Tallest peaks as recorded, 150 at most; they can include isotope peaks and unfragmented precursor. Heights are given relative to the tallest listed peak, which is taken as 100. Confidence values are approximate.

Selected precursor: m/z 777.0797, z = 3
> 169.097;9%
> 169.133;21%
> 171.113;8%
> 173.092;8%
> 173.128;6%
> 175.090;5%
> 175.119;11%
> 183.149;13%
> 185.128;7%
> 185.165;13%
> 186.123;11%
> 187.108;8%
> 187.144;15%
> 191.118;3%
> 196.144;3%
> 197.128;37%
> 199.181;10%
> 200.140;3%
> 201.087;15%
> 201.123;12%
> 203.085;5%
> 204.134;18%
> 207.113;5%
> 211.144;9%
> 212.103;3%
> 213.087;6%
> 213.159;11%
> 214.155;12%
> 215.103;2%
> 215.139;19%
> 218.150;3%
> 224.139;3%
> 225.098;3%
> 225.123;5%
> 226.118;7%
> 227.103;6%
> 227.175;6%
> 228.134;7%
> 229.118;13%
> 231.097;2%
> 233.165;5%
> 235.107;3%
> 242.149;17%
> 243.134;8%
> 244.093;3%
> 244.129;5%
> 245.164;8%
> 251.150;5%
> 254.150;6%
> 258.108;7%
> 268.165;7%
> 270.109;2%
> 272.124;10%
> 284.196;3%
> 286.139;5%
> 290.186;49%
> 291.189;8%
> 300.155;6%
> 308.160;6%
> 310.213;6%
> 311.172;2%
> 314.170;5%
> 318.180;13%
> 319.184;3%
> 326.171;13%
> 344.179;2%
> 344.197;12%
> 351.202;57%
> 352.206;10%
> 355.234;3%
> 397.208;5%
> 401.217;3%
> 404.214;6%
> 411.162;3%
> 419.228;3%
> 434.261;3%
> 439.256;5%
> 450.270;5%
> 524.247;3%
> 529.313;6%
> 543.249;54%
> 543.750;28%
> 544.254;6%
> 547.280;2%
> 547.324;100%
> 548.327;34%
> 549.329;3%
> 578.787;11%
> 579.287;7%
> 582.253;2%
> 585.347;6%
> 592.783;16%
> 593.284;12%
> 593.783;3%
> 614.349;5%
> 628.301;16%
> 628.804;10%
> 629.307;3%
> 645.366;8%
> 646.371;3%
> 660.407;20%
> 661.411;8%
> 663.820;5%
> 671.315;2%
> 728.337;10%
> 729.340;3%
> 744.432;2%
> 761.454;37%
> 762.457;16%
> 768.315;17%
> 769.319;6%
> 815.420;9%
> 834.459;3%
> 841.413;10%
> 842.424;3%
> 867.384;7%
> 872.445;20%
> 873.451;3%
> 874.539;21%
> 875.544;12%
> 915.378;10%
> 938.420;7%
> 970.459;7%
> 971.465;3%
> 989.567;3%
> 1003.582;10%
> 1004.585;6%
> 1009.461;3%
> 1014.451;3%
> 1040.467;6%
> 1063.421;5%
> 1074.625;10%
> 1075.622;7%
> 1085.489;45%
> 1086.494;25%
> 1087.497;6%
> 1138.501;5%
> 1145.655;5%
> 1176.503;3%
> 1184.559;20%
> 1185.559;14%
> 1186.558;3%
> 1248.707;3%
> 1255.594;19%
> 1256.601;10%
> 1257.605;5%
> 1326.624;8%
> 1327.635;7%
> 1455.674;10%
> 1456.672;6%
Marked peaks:
  169.133 int. PV-CO
  171.113 b_1
  173.092 int. AE-CO
  183.149 int. LP-CO
  186.123 y_2-H2O
  187.108 y_2-NH3
  187.144 int. LT-CO
  197.128 int. PV
  201.087 int. AE
  204.134 y_2
  211.144 int. LP
  215.103 int. DV
  215.139 int. LT
  225.098 int. SH
  225.123 int. IE-H2O
  242.149 int. VAA
  243.134 int. IE
  251.150 int. HI
  272.124 int. AAE
  286.139 int. DVA
  290.186 a_2
  291.189 a_2 13C
  310.213 int. LPV
  314.170 int. AEL
  318.180 b_2
  319.184 b_2 13C
  326.171 int. ELT-H2O
  344.179 int. ELT
  344.197 int. PVF
  351.202 y_3
  352.206 y_3 13C
  401.217 int. PVFG
  411.162 int. GESH
  450.270 y_4
  543.249 b_9++
  543.750 b_9++ 13C
  544.254 b_9++ 13C2
  547.324 y_5
  548.327 y_5 13C
  549.329 y_5 13C2
  592.783 b_10++
  593.284 b_10++ 13C
  593.783 b_10++ 13C2
  614.349 y_12-NH3++
  628.301 b_11++
  628.804 b_11++ 13C
  629.307 b_11++ 13C2
  660.407 y_6
  661.411 y_6 13C
  663.820 b_12++
  728.337 b_6
  729.340 b_6 13C
  744.432 y_7-NH3
  761.454 y_7
  762.457 y_7 13C
  841.413 b_7
  874.539 y_8
  875.544 y_8 13C
  970.459 b_8
  971.465 b_8 13C
  1003.582 y_9
  1004.585 y_9 13C
  1074.625 y_10
  1075.622 y_10 13C
  1085.489 b_9
  1086.494 b_9 13C
  1087.497 b_9 13C2
  1145.655 y_11
  1184.559 b_10
  1185.559 b_10 13C
  1186.558 b_10 13C2
  1255.594 b_11
  1256.601 b_11 13C
  1257.605 b_11 13C2
  1326.624 b_12
  1327.635 b_12 13C
  1455.674 b_13
  1456.672 b_13 13C
Suggested sequence: [Carbamidomethyl]-LFGESHIEDVAAELTLPVFGK
Posterior probability: 70%
Also possible: LFGESH[Carbamidomethyl]IEDVAAELTLPVFGK (prob. 5%)

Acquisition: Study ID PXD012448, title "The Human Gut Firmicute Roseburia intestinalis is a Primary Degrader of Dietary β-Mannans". Sample origin: Roseburia intestinalis L1-82. Recorded for this sample: strain: L1-82; genome: PRJNA30005; medium: YCFA with 0.5% glucose; time: mid-exponential phase. Digestion protease: trypsin. Fragmentation by HCD; spectra measured on Q Exactive.